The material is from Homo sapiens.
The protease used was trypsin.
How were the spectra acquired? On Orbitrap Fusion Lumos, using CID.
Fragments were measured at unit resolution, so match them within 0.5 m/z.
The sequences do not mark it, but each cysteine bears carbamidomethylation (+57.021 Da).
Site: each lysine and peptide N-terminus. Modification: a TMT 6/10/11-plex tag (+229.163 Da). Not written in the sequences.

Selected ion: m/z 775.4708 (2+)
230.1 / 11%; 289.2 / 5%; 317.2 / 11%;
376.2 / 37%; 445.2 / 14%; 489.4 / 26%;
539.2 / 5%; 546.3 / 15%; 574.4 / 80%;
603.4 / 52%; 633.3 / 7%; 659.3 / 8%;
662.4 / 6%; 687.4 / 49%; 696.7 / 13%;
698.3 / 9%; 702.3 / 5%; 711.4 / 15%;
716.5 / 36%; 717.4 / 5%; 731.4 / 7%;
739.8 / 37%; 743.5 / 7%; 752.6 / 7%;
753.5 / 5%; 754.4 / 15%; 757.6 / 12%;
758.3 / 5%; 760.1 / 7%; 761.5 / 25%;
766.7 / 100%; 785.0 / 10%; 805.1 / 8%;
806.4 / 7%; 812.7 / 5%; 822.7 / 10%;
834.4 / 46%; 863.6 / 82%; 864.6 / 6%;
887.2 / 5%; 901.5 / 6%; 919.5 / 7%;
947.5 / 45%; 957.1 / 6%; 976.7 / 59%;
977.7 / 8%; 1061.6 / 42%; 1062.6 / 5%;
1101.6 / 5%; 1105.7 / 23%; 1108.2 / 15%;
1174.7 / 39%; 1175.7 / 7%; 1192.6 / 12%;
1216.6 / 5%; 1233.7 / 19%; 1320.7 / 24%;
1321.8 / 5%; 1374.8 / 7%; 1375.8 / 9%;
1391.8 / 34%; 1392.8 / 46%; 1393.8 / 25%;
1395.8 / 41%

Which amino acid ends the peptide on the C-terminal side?
Lysine [K].

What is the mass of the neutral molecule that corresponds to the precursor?
From (m/z − 1.00728) × 2 we get 1548.927 Da.

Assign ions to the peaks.
y1 376.2
y2 489.4
y3 603.4
y4 716.5
y5 863.6
y6 976.7
y7 1105.7
y8 1233.7
b1 317.2
b2 445.2
b3 574.4
b4 687.4
b5 834.4
b6 947.5
b7 1061.6
b8 1174.7
a1 289.2
a3 546.3
a4 659.3
a5 806.4
a6 919.5
prec-H2O^2 766.7
y4+i 717.4
y5+i 864.6
y6+i 977.7
b7+i 1062.6
b8+i 1175.7

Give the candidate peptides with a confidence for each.
SQEIFLNLK
ID confidence: 0.99

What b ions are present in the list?
b1, b2, b3, b4, b5, b6, b7 and b8.